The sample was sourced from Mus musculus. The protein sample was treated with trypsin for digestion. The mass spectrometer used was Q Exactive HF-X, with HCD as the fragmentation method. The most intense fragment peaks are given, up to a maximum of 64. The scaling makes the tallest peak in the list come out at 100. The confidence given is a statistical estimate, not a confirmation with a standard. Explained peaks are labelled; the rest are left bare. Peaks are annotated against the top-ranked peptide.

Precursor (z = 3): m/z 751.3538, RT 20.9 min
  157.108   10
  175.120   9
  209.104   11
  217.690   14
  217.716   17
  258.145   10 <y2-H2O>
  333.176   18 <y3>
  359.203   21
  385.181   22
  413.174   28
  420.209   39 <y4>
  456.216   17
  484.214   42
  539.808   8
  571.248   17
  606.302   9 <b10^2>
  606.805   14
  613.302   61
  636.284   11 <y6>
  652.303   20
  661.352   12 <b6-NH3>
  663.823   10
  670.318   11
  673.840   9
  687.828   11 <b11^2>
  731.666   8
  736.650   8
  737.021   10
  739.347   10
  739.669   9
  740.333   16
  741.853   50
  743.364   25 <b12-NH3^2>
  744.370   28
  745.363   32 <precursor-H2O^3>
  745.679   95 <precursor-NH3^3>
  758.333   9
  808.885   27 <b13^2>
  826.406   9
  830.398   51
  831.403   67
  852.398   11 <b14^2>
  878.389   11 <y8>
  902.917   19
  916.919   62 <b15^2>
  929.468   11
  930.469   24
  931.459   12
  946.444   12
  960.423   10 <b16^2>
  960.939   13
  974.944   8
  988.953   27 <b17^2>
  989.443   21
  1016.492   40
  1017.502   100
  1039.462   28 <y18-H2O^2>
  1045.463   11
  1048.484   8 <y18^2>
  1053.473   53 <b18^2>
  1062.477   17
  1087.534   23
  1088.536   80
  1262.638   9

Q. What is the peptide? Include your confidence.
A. RGPPRNYQQNYQNSESGEK
Assignment confidence: 99%
Likely also present: SSTHASVSPASEPSR [z=2] - y1 175.120, y3 359.203, b4 413.174, b5 484.214, b6 571.248, b7 670.318, y8 830.398, y9 929.468, y10 1016.492, y11 1087.534